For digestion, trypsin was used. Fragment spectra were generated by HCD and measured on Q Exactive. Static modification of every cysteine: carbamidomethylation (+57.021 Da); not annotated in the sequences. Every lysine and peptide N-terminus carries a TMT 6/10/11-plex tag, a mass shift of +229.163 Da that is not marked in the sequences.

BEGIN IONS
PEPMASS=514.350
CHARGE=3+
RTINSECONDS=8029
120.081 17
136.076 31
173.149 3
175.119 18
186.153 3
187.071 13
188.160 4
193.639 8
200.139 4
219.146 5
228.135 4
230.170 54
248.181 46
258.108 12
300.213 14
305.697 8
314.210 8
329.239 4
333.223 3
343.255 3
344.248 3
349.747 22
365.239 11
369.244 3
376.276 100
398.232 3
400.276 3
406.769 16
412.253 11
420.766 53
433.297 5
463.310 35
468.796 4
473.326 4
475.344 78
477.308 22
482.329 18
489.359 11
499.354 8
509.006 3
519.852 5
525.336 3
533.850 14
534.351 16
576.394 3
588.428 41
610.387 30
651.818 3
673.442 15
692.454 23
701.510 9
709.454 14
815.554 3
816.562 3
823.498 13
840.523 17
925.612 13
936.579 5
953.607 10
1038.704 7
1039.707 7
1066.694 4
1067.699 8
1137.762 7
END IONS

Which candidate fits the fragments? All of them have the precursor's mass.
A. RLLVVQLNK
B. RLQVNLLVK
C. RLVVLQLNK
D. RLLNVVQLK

The peptide is RLQVNLLVK (B). Matches among the b and y ions: 3 for A, 14 for B, 3 for C and 5 for D.

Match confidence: 99%
Ion assignments: {"y1": 376.276, "y2": 475.344, "y3": 588.428, "y4": 701.510, "y5": 815.554, "b1 2+": 193.639, "b2": 499.354, "b3 2+": 314.210, "b5": 840.523, "b5 2+": 420.766, "b6": 953.607, "b6 2+": 477.308, "b7": 1066.694, "b7 2+": 533.850, "b2-NH3": 482.329, "b3-NH3": 610.387, "b3-NH3 2+": 305.697, "b4-NH3": 709.454, "b5-NH3": 823.498, "b5-NH3 2+": 412.253, "b6-NH3": 936.579, "b6-NH3 2+": 468.796, "b7-NH3 2+": 525.336, "a6": 925.612, "a7": 1038.704, "internal QV-CO": 200.139, "internal QV": 228.135, "whole tag": 230.170, "b7 2+ 13C": 534.351, "y5 13C": 816.562, "a7 13C": 1039.707}